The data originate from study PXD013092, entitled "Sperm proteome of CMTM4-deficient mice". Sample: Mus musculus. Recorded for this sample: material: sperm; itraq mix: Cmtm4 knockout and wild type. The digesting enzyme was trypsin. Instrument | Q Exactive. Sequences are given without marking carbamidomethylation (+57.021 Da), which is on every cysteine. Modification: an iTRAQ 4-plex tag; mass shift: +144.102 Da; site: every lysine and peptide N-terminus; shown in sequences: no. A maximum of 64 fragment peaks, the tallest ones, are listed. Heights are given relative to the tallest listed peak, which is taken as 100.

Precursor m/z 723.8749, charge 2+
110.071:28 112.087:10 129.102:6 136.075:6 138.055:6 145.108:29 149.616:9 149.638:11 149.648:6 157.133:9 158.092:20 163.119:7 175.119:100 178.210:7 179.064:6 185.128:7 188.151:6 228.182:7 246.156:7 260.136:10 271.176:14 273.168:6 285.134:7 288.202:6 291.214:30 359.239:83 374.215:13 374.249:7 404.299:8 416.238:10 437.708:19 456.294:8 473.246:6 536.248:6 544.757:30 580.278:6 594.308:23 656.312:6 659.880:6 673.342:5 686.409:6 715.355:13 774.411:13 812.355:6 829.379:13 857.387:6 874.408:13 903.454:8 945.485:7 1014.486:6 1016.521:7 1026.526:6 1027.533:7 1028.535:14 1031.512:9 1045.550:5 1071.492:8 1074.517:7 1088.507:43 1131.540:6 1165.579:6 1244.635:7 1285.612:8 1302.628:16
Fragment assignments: y1 +R at 175.119 | y2 +L at 288.202 | y3 +A at 359.239 | y7 at 774.411 | y8 +E at 903.454 | y9 +Q at 1031.512 | y10++ +R at 594.308 | b1 +D at 260.136 | b2 +R at 416.238 | b4 +QE at 673.342 | b6 +SN at 874.408 | b6++ at 437.708 | b8 +VD at 1088.507 | b8++ at 544.757 | b9++ +A at 580.278 | y1-NH3 at 158.092 | y2-NH3 at 271.176 | y9-NH3 at 1014.486 | b4-NH3 at 656.312 | b6-NH3 at 857.387 | b8-NH3 at 1071.492 | b8-NH3++ at 536.248 | precursor-NH3++ at 715.355 | int AL-CO at 157.133 | int AL at 185.128 | R-NH3 immonium at 112.087 | cleaved tag at 145.108
Best match: DRQESNVDALR (firm)
Precursor error: +0.5 ppm
Share of listed intensity explained: 61%
Observed mass: 1445.735 Da
Order taken from the database: S5-N6, V7-D8